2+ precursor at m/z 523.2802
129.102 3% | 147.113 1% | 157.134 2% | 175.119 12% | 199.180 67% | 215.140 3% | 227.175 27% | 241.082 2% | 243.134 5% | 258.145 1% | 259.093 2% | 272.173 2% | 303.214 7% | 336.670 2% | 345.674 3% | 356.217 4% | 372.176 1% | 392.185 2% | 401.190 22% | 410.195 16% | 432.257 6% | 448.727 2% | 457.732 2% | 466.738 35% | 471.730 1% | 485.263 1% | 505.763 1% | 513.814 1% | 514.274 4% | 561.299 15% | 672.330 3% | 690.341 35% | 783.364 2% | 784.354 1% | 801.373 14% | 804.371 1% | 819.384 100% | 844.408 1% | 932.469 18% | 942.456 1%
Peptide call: LLEEEEKR
Confidence in the match: almost certain
Mods: none
Calculated mass: 1044.5451 Da
Precursor error: +0.7 ppm
Explained intensity: 95%
Labelled peaks:
- y1, 175.12
- a2, 199.18
- LE-CO internal, 215.14
- b2, 227.18
- EE-H2O internal, 241.08
- LE internal, 243.13
- EK internal, 258.15
- EE internal, 259.09
- y2, 303.21
- y5-H2O++, 336.67
- y5++, 345.67
- b3, 356.22
- LEE internal, 372.18
- y6-H2O++, 401.19
- y6++, 410.20
- y3, 432.26
- y7-H2O++, 457.73
- y7++, 466.74
- b4, 485.26
- p-H2O++, 514.27
- y4, 561.30
- y5-H2O, 672.33
- y5, 690.34
- y6-H2O, 801.37
- y6, 819.38
- y7, 932.47

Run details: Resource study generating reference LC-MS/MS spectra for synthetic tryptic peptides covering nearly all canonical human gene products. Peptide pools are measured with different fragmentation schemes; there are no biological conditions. The sample: run type: standard. Fragmentation: HCD. The sample consists of synthetic peptides.